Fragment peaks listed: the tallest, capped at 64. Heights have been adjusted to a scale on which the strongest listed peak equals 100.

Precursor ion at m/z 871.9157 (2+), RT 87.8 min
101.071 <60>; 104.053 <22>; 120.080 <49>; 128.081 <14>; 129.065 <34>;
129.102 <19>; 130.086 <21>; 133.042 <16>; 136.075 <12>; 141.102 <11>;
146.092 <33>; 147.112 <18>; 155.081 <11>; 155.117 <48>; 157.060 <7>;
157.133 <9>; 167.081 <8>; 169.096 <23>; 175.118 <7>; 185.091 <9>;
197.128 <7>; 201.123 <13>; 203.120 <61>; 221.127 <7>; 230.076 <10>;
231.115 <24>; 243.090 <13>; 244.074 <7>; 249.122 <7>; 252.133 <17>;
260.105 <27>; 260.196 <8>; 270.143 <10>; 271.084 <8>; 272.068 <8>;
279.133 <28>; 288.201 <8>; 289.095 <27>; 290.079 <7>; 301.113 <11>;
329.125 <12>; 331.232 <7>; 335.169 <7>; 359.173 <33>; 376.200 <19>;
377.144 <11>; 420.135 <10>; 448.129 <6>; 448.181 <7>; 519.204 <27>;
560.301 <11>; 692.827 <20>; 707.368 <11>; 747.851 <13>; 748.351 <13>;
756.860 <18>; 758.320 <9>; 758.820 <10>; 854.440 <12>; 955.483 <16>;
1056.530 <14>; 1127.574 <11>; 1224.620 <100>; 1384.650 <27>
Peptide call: VMQC[Carbamidomethyl]PATTFFNDAIK
Reliability: 99%
Mods: carbamidomethylation on C4; Theoretical neutral mass: 1741.8168 Da; Error: +0.0 ppm; Intensity explained: 71%; Cleavages seen: 12 of 14; Cleavage: one end was not made by the enzyme; Residues the ladder does not order: V1-M2, N11-D12
Fragment assignments: immonium Q at 101.071, immonium M at 104.053, immonium F at 120.080, y1-H2O+ at 129.102, y1-NH3+ at 130.086, immonium C(cam) at 133.042, internal PA-CO at 141.102, y1+ at 147.112, internal PA at 169.096, a2+ at 203.120, internal TF-CO at 221.127, internal ND at 230.076, b2+ at 231.115, internal TF at 249.122, internal PAT-H2O at 252.133, internal MQ at 260.105, y2+ at 260.196, internal PAT at 270.143, internal QC[Carbamidomethyl] at 289.095, internal NDA at 301.113, internal C[Carbamidomethyl]PA at 329.125, y3+ at 331.232, b3+ at 359.173, internal FND at 377.144, internal MQC[Carbamidomethyl] at 420.135, internal FNDA at 448.181, b4+ at 519.204, y5+ at 560.301, y12++ at 692.827, y6+ at 707.368, y13-H2O++ at 747.851, y13-NH3++ at 748.351, y13++ at 756.860, y7+ at 854.440, y8+ at 955.483, y9+ at 1056.530, y10+ at 1127.574, y11+ at 1224.620, y12+ at 1384.650

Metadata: Sample origin: Brugia malayi. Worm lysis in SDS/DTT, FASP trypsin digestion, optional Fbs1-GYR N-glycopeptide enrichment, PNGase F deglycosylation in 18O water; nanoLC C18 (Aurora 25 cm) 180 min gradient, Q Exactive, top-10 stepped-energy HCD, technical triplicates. Recorded for this sample: material: microfilariae; time: microfilariae; treatment: PNGase F deglycosylation in 18O water; extract: total tryptic peptides (no enrichment). Digestion: trypsin. Instrument: Q Exactive, HCD.